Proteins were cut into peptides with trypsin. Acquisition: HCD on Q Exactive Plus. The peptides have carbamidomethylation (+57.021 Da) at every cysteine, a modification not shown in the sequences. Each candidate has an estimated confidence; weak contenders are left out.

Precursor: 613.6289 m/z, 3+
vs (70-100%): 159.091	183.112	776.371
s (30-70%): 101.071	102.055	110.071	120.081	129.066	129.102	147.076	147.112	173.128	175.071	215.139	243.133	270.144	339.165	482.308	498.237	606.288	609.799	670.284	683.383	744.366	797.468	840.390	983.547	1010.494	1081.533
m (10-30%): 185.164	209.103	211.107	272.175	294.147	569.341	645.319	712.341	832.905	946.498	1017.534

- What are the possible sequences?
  {"SSIFDAHAGIGLGDGFM(ox)K": "99%"}

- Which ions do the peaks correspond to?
  101.07 AG-CO internal, 110.07 imm(H), 120.08 imm(F), 129.07 AG internal, 129.10 y1-H2O+, 147.08 a2+, 147.11 y1+, 175.07 b2+, 209.10 AH internal, 270.14 b3-H2O+, 294.15 y2+, 498.24 y4+, 606.29 y6-CH4SO+, 609.80 y12++, 645.32 y13++, 670.28 y6+, 744.37 y15-CH4SO++, 776.37 y15++, 832.91 y16++, 840.39 y8+, 946.50 y10-CH4SO+, 1010.49 y10+, 1017.53 y11-CH4SO+, 1081.53 y11+

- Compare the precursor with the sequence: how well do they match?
  From the calculated m/z, 613.6296, an error of -1.1 ppm follows.

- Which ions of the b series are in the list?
  b2.

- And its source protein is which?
  Glyceraldehyde-3-phosphate dehydrogenase (Mp_6g02290, A0AAF6BMP3), residues 384 to 401.